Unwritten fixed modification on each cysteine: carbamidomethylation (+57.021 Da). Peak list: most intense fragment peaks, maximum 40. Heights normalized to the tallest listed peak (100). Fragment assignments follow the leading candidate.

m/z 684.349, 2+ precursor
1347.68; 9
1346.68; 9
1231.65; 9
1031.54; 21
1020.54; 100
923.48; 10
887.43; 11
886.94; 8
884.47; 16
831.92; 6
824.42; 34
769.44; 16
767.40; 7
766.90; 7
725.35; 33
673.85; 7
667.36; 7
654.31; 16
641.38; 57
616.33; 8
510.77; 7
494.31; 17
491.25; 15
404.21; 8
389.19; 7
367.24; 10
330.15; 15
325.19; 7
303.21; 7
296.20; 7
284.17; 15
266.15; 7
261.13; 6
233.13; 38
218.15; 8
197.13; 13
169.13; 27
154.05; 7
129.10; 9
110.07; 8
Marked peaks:
* 218.15 = y(2) +AK
* 404.21 = y(4) +GE
* 491.25 = y(5) +S
* 654.31 = y(6) +Y
* 725.35 = y(7) +A
* 824.42 = y(8) +V
* 923.48 = y(9) +V
* 1020.54 = y(10) +P
* 510.77 = y(10)++
* 129.10 = y(1)-H2O
* 330.15 = b(3)-H2O
* 296.20 = int. PVV
* 367.24 = int. PVVA
Peptide: ISM[+15.9949]PVVAYSGEAK
Probability correct: 99%
Mods: oxidation on M3 | Chemical formula: C60H98N14O20S | Monoisotopic mass: 1366.6803 Da | Observed mass: 1366.683 Da | Order not shown by the fragments: I1-M3, G10-E11, A12-K13

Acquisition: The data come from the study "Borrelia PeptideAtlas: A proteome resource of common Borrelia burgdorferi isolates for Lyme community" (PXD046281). The biological source of the sample is Borreliella burgdorferi. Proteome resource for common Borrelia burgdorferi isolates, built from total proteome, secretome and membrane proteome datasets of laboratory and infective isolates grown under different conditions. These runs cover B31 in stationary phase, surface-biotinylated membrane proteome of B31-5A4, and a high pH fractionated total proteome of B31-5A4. Sample details: run type: fraction series; strain: B31-5A4; extract: total proteome, high pH reversed-phase fractionation; fraction: fraction 4.